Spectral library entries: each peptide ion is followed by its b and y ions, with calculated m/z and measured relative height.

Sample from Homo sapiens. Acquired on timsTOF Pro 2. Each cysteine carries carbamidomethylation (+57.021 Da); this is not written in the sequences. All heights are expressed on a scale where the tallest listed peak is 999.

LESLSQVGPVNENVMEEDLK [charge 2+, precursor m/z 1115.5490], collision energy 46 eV
330.166 | 192 b3 / 443.250 | 181 b4 /
504.266 | 200 y4 / 530.282 | 222 b5 /
633.309 | 170 y5 / 658.341 | 637 b6 /
757.409 | 999 b7 / 764.349 | 190 y6 /
814.430 | 174 b8 / 911.483 | 129 b9 /
977.461 | 189 y8 / 1124.595 | 19 b11 /
1473.689 | 246 y13

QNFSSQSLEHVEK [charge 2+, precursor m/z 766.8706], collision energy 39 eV
243.109 | 970 b2 / 375.224 | 733 y3 /
477.209 | 779 b4 / 641.325 | 572 y5 /
754.409 | 456 y6 / 841.441 | 999 y7 /
969.500 | 479 y8 / 1056.532 | 323 y9 /
1143.564 | 202 y10

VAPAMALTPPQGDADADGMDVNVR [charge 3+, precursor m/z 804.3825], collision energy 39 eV
274.187 | 422 y2 / 470.243 | 450 b5 /
487.299 | 306 y4 / 541.280 | 299 b6 /
602.326 | 999 y5 / 654.364 | 501 b7 /
733.366 | 484 y6 / 755.412 | 422 b8 /
780.341 | 412 y15(2+) / 790.388 | 398 y7 /
828.868 | 676 y16(2+) / 879.392 | 594 y17(2+) /
905.415 | 429 y8 / 976.452 | 336 y9 /
1091.479 | 319 y10 / 1162.516 | 223 y11 /
1334.564 | 419 y13 / 1435.689 | 251 b15 /
1559.675 | 82 y15

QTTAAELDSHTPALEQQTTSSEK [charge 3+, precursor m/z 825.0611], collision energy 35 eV
276.155 | 579 y2 / 363.187 | 634 y3 /
402.198 | 545 b4 / 450.219 | 545 y4 /
454.720 | 605 y8(2+) / 473.235 | 200 b5 /
551.267 | 966 y5 / 575.783 | 529 y10(2+) /
578.267 | 378 b11(2+) / 652.315 | 345 y6 /
659.828 | 394 y12(2+) / 662.312 | 503 b13(2+) /
715.362 | 210 b7 / 778.881 | 999 y14(2+) /
780.373 | 145 y7 / 783.376 | 151 b15(2+) /
822.397 | 719 y15(2+) / 879.911 | 447 y16(2+) /
908.432 | 522 y8 / 936.453 | 440 y17(2+) /
1000.974 | 345 y18(2+) / 1036.493 | 378 y19(2+) /
1037.475 | 296 y9 / 1072.011 | 565 y20(2+) /
1122.535 | 549 y21(2+) / 1150.559 | 276 y10 /
1164.035 | 460 b22(2+) / 1318.649 | 164 y12

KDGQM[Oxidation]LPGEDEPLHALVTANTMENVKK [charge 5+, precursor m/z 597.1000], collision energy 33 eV
275.208 | 428 y2 / 374.705 | 496 y6(2+) /
429.209 | 999 b4 / 488.319 | 280 y4 /
576.245 | 542 b5 / 617.362 | 485 y5 /
689.329 | 528 b6 / 748.402 | 255 y6 /
778.417 | 650 y14(2+) / 817.878 | 550 b15(2+) /
843.403 | 367 b8 / 849.450 | 503 y7 /
963.493 | 690 y8 / 1005.520 | 582 y18(2+) /
1098.552 | 352 y20(2+)

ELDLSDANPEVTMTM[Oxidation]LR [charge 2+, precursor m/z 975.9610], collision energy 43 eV
358.161 | 999 b3 / 471.245 | 851 b4 /
558.277 | 490 b5 / 667.327 | 470 y5 /
673.304 | 618 b6 / 768.374 | 475 y6 /
858.384 | 361 b8 / 867.443 | 653 y7 /
1093.538 | 420 y9

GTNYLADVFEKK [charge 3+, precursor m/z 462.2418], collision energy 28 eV
273.119 | 614 b3 / 275.208 | 510 y2 /
404.250 | 270 y3 / 418.729 | 634 y7(2+) /
475.271 | 783 y8(2+) / 551.319 | 999 y4 /
556.803 | 792 y9(2+) / 613.824 | 750 y10(2+) /
650.387 | 642 y5 / 664.348 | 564 y11(2+) /
765.414 | 605 y6 / 836.451 | 551 y7 /
949.535 | 431 y8

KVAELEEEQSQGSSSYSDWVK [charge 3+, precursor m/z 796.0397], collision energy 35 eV
299.208 | 470 b3 / 428.250 | 230 b4 /
432.261 | 753 y3 / 464.735 | 549 b8(2+) /
528.764 | 615 b9(2+) / 529.743 | 581 y9(2+) /
541.334 | 717 b5 / 547.287 | 424 y4 /
558.254 | 618 y10(2+) / 572.280 | 762 b10(2+) /
622.283 | 424 y11(2+) / 634.320 | 581 y5 /
636.309 | 579 b11(2+) / 664.820 | 532 b12(2+) /
665.799 | 483 y12(2+) / 670.377 | 999 b6 /
708.336 | 526 b13(2+) / 751.852 | 447 b14(2+) /
794.350 | 477 y14(2+) / 795.368 | 33 b15(2+) /
797.383 | 306 y6 / 799.420 | 263 b7 /
884.415 | 647 y7 / 923.392 | 434 y16(2+) /
928.462 | 641 b8 / 971.447 | 355 y8 /
977.929 | 348 b18(2+) / 1044.456 | 335 y18(2+) /
1056.521 | 309 b9 / 1058.479 | 486 y9 /
1070.969 | 345 b19(2+) / 1115.500 | 667 y10 /
1120.503 | 480 b20(2+) / 1143.553 | 276 b10 /
1243.559 | 233 y11 / 1271.611 | 342 b11 /
1330.591 | 292 y12

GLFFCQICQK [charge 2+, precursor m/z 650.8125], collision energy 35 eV
275.171 | 358 y2 / 318.181 | 178 b3 /
435.202 | 574 y3 / 548.286 | 226 y4 /
625.280 | 160 b5 / 676.345 | 875 y5 /
753.339 | 212 b6 / 836.375 | 999 y6 /
983.444 | 332 y7 / 1130.512 | 476 y8

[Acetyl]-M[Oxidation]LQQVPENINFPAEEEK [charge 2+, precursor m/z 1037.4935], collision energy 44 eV
303.137 | 808 b2 / 405.198 | 808 y3 /
431.196 | 344 b3 / 559.254 | 640 b4 /
658.323 | 970 b5 / 702.330 | 999 y6 /
849.399 | 488 y7 / 963.442 | 607 y8 /
1076.526 | 48 y9 / 1111.545 | 373 b9 /
1190.569 | 626 y10 / 1416.664 | 363 y12